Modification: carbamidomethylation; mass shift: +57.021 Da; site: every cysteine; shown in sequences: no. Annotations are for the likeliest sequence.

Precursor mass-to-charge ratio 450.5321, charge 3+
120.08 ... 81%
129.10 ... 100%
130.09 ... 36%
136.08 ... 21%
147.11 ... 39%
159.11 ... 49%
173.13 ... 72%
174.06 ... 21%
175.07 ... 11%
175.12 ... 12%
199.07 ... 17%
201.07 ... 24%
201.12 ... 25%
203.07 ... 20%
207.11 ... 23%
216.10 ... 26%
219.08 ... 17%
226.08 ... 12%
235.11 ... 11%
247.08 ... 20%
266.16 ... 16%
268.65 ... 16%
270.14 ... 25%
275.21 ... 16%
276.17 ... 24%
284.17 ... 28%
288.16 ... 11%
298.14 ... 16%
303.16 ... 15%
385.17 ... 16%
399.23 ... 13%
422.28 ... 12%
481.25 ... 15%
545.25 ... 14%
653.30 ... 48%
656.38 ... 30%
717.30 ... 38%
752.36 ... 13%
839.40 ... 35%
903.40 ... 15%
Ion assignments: 147.11 -> y1; 284.17 -> y2; 545.25 -> y4; 717.30 -> y6; 903.40 -> y8; 247.08 -> b2; 129.10 -> y1-H2O; 130.09 -> y1-NH3; 266.16 -> y2-H2O; 481.25 -> y4-CH4SO; 653.30 -> y6-CH4SO; 752.36 -> y7-CH4SO; 839.40 -> y8-CH4SO; 219.08 -> a2
Plausible peptides: {"MDSISVGDNM(ox)HK": 0.99}
Mods: oxidation on M10
Share of listed intensity explained: 41%
Protein's organism: Treponema denticola
Stretches of unproven order: M1-D2, S3-I4, S5-V6, G7-D8, N9-M10

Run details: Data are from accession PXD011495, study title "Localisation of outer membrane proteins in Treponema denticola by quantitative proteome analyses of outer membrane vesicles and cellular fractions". The biological source of the sample is Treponema denticola ATCC 35405. The sample: strain: ATCC 35405. Proteolysis was carried out with trypsin. The instrument used was Q Exactive.